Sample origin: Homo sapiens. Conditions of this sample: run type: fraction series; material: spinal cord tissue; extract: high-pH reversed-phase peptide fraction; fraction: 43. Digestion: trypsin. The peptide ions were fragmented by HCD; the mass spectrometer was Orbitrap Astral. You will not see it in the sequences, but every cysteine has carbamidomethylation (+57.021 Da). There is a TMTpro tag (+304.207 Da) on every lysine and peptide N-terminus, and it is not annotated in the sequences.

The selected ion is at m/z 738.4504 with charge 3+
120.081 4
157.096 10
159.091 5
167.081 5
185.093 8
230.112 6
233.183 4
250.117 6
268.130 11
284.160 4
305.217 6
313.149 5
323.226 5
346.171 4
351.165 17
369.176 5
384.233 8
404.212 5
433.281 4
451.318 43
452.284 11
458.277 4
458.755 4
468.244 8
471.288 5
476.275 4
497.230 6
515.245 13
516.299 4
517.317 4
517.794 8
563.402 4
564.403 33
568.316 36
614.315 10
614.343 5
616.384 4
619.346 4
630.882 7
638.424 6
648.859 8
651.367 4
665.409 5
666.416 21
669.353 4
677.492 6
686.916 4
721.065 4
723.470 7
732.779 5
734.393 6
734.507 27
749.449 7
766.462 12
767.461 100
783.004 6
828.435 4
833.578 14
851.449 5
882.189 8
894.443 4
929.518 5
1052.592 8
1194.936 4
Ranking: {"FTITPSTTQVVGILK": "confident, 99%"}
Molecular formula: C90[13C]14H175N19[15N]4O28
Calculated monoisotopic mass: 2212.3328 Da
Share of listed intensity explained: 55%
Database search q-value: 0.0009
From protein: F-actin-capping protein subunit alpha-2 (CAPZA2, P47755)
Position in protein: 179-193
Precursor neutral mass: 2212.329 Da
Order not fixed by the main ion series: T2-I3, P5-T7, T8-V10
Ions assigned:
451.318	y1
564.403	y2
677.492	y3
734.507	y4
833.578	y5
452.284	b1
666.416	b3
767.461	b4
1052.592	b7
749.449	b4-H2O
638.424	a3
732.779	parent-NH3(3+)
157.096	internal VG
167.081	internal PS-H2O
185.093	internal PS
230.112	internal TQ
515.245	internal PSTTQ
614.315	internal PSTTQV
120.081	imm F